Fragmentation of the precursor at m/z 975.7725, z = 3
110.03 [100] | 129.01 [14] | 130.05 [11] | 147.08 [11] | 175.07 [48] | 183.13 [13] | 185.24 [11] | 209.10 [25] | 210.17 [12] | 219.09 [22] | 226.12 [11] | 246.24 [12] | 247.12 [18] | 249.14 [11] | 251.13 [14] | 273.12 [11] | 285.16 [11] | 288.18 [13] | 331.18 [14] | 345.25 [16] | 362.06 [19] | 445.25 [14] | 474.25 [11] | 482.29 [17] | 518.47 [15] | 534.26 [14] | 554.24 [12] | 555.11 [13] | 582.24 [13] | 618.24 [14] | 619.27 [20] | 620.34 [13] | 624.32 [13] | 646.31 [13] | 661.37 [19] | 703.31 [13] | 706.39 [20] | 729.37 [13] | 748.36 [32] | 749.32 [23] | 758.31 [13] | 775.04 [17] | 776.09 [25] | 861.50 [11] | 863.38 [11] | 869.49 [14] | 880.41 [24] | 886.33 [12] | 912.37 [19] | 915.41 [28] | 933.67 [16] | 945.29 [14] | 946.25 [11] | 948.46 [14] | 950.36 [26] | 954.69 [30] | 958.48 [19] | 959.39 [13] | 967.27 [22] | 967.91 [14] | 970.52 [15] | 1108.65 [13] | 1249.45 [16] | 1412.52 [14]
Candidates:
1) M(ox)VDFHGWM(ox)MPLHYGSQLDEHHAVR: 80%
2) M(ox)VDFHGWMM(ox)PLHYGSQLDEHHAVR: 20%
Fragment matches (best match): y(1) +R = 175.07, y(3) +AV = 345.25, y(4) +H = 482.29, y(5) +H = 619.27, y(6) +E = 748.36, y(7) +D = 863.38, y(12)^2+ = 706.39, y(13)^2+ +H = 775.04, y(15)^2+ +PL = 880.41, y(16)^2+ +M = 945.29, b(2) +M(ox)V = 247.12, b(3) +D = 362.06, b(5) +FH = 646.31, b(6) +G = 703.31, b(7)^2+ +W = 445.25, b(12)^2+ = 758.31, y(8)-H2O = 958.48, a(2) = 219.09, a(5) = 618.24, imm H = 110.03, y(8)-H2O M+1 = 959.39

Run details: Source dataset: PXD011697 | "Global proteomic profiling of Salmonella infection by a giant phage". The sample material stems from Salmonella phage SPN3US. The proteins were cleaved with trypsin. Note that the instrument was Orbitrap Fusion Lumos. Fragment tolerance: 0.5 m/z.